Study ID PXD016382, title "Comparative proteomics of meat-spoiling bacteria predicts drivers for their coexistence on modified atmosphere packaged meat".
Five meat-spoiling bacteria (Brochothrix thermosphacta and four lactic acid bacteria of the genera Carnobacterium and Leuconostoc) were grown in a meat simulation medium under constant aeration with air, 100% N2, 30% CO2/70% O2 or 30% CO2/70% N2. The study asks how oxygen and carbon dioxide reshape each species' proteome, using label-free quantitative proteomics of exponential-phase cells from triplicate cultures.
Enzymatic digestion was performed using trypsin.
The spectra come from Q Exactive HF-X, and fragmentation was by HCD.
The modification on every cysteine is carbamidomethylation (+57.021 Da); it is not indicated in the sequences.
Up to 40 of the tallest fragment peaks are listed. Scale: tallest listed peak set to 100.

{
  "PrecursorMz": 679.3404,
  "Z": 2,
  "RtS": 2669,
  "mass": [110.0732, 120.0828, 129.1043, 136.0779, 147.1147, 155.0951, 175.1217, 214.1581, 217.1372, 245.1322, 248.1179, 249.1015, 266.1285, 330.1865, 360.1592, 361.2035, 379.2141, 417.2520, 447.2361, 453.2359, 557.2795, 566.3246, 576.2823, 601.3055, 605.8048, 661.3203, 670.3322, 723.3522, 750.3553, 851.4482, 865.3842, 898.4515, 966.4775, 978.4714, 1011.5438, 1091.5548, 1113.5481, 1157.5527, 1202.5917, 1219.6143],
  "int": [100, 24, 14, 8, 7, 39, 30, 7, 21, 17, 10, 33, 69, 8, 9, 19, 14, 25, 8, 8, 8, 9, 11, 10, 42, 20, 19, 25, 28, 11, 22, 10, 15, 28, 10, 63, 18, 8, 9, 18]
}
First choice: FPFDKFESANR
Est. probability: 0.99
Molecular formula: C63H88N16O18 | Calculated monoisotopic mass: 1356.6463 Da | Mass error: +14.7 ppm | Matched intensity: 30% | Bonds covered: 8 of 10 | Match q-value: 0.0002 | Neutral mass: 1356.666 Da | Stretches of unproven order: S8-N10
Assigned peaks: 605.80 -> y10++, 175.12 -> y1, 723.35 -> y6, 120.08 -> F immonium, 217.14 -> a2, 670.33 -> p-H2O++, 1113.55 -> y9, 245.13 -> b2, 966.48 -> y8, 851.45 -> y7, 576.28 -> y5, 360.16 -> int. PFD, 557.28 -> y9++, 447.24 -> y4
Further peaks fit a co-eluting peptide: HQLLDSMDLER (2+), giving 266.13 -> b2, 379.21 -> b3, 417.25 -> y3, 750.36 -> y6, 865.38 -> y7, 978.47 -> y8, 1091.55 -> y9, 1219.61 -> y10